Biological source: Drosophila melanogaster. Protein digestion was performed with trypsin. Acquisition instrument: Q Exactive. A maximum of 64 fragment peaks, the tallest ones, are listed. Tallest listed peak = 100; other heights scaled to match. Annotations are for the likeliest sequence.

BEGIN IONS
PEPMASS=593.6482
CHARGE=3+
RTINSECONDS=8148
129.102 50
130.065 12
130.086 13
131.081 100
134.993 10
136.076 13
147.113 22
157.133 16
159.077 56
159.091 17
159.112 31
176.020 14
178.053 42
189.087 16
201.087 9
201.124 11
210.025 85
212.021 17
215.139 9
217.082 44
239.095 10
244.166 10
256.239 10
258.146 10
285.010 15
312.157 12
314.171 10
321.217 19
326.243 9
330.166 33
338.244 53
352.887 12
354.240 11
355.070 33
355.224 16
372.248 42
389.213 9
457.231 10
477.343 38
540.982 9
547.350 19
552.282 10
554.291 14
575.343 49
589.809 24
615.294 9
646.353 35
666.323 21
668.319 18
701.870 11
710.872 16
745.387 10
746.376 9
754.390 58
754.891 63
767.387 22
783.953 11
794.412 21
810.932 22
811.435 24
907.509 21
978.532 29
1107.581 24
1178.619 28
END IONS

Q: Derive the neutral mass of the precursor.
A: Taking the proton mass 1.00728 off the m/z and then multiplying by 3 gives 1777.923 Da.

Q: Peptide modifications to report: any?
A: Modifications to report: none.

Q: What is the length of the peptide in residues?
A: It contains 16 residues.

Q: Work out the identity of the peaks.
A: 147.11 = y1 +K; 389.21 = y3 +NQ; 552.28 = y4 +Y; 666.32 = y5 +N; 794.41 = y6 +K; 907.51 = y7 +L; 978.53 = y8 +A; 1107.58 = y9 +E; 554.29 = y9^2+; 1178.62 = y10 +A; 589.81 = y10^2+; 646.35 = y11^2+ +L; 710.87 = y12^2+ +E; 754.39 = y13^2+ +S; 810.93 = y14^2+ +L; 159.08 = b2 +SA; 129.10 = y1-H2O; 130.09 = y1-NH3; 258.15 = y2-NH3; 701.87 = y12-H2O^2+; 745.39 = y13-H2O^2+; 131.08 = a2; 244.17 = a3; 312.16 = int. LSE-H2O; 314.17 = int. ELA; 330.17 = int. LSE; 136.08 = Imm-Y; 754.89 = y13^2+ 13C; 811.44 = y14^2+ 13C

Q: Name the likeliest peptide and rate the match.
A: SALSELAEALKNYNQK
Confidence: firm

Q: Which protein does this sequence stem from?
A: RH61722p (Dmel\CG14419, Q9W4V3), residues 177 to 192.

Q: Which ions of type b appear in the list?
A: b2.

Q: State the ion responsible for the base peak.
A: The ion a2 accounts for m/z 131.081: the first 2 residues (SA), charge 1+, minus CO.